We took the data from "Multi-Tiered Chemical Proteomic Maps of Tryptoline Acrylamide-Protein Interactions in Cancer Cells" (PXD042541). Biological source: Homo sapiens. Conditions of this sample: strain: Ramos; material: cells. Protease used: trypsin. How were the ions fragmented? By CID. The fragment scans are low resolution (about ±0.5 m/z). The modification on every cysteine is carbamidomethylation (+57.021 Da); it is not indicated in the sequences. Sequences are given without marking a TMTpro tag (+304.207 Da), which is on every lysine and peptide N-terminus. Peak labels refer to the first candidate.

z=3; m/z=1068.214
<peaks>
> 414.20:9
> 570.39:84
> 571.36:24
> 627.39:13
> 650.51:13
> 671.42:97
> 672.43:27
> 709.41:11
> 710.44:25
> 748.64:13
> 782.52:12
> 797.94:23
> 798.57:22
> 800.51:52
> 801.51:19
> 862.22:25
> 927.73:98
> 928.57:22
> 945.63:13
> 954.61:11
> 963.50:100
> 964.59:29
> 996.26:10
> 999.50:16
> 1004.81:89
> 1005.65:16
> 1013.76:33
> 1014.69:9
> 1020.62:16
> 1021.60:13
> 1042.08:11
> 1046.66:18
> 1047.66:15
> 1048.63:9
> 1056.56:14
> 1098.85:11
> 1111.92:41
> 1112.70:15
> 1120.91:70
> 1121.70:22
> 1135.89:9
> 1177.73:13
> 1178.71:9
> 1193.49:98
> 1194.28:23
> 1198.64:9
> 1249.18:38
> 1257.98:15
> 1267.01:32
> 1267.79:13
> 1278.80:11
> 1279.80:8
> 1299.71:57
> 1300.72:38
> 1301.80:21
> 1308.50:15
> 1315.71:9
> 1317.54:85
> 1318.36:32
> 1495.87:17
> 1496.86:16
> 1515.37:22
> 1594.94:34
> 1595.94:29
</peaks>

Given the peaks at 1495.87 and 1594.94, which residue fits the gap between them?
Between the peaks lies a gap of 99.07, matching valine (V), for which the residue mass is 99.07.

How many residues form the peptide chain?
25 amino acid residues.

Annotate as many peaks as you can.
- 570.39: y5
- 671.42: y6
- 800.51: y7
- 963.50: y8
- 1177.73: y10
- 1278.80: y11
- 710.44: b3
- 954.61: b5
- 1299.71: b8
- 650.51: b8++
- 1495.87: b10
- 1594.94: b11
- 862.22: b12++
- 927.73: b13++
- 1013.76: b15++
- 1120.91: b17++
- 1267.01: b19++
- 1317.54: b20++
- 782.52: y7-H2O
- 1046.66: y9-H2O
- 1004.81: b15-H2O++
- 1198.64: b7 or y21++
- 571.36: y5 isotope
- 672.43: y6 isotope
- 801.51: y7 isotope
- 964.59: y8 isotope
- 1178.71: y10 isotope
- 1279.80: y11 isotope
- 1300.72: b8 isotope
- 1496.86: b10 isotope
- 1595.94: b11 isotope

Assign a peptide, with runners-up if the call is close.
YNQPFEDTPVVQMATLTYETPQGLR (high, 99%)

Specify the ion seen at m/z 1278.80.
m/z 1278.80 is labelled y11, which refers to the last 11 residues (TLTYETPQGLR), charge 1+.

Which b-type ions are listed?
b3, b5, b8, b10, b11, b12, b13, b15, b17, b19 and b20.

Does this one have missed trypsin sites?
Missed sites: 0.

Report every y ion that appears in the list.
y5, y6, y7, y8, y10 and y11.